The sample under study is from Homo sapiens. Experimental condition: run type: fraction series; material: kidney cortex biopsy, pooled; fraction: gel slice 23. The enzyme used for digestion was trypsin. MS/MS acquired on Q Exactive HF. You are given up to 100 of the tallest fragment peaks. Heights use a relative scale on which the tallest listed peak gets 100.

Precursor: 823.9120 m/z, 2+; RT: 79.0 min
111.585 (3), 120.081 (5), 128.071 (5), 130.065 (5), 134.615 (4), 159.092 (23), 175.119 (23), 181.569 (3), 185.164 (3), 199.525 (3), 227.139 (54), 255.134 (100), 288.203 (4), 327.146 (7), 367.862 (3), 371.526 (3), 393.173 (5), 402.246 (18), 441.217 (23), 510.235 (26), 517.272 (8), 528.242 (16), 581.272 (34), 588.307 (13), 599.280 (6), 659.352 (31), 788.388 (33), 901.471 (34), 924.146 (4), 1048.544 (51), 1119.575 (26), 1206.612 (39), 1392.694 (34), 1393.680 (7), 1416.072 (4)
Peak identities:
b2+: 255.134
a2+: 227.139
y9+: 1048.544
y11+: 1206.612
b5-H2O+: 581.272
y12+: 1392.694
y8+: 901.471
y7+: 788.388
y6+: 659.352
y10+: 1119.575
b4-H2O+: 510.235
b3+: 441.217
y1+: 175.119
immonium W: 159.092
y3+: 402.246
b4+: 528.242
y5+: 588.307
y4+: 517.272
b5+: 599.280
immonium F: 120.081
y2+: 288.203
Candidate: (+26)-VEWSAFLEAADNLR
Confidence: 85%
Calculated monoisotopic mass: 1645.8100 Da | Matched intensity: 91% | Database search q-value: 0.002 | From protein: Multifunctional methyltransferase subunit TRM112-like protein (TRMT112, Q9UI30) | Taxon: Homo sapiens | Neutral mass: 1645.809 Da | Residues the ladder does not order: V1-E2